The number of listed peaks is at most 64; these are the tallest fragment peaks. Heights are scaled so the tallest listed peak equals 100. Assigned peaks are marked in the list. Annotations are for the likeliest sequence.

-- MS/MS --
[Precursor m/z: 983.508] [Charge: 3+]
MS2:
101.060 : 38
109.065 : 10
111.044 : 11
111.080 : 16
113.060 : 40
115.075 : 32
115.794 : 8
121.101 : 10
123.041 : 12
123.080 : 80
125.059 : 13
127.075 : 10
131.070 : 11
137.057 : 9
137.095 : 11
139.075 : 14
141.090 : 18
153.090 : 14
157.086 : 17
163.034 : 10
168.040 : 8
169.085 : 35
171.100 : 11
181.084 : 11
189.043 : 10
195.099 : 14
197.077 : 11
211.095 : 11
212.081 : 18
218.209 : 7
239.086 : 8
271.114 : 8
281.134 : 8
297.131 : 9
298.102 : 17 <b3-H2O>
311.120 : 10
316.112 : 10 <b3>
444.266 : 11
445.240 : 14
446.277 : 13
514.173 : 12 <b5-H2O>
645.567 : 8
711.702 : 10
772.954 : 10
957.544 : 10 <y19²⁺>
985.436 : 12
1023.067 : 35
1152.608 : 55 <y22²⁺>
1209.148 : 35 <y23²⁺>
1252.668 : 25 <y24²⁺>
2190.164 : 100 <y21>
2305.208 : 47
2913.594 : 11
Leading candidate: EADESLNFEEQILEAAKSIAAATSALVK 0.60

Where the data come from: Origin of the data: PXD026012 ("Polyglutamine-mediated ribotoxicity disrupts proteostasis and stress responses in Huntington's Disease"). The study covers Homo sapiens and Mus musculus. Recorded for this sample: method: HCD, Orbitrap MS/MS peak list (MaxQuant). Enzyme: trypsin. Fragment peaks have been charge-reduced to 1+ wherever their charge could be determined.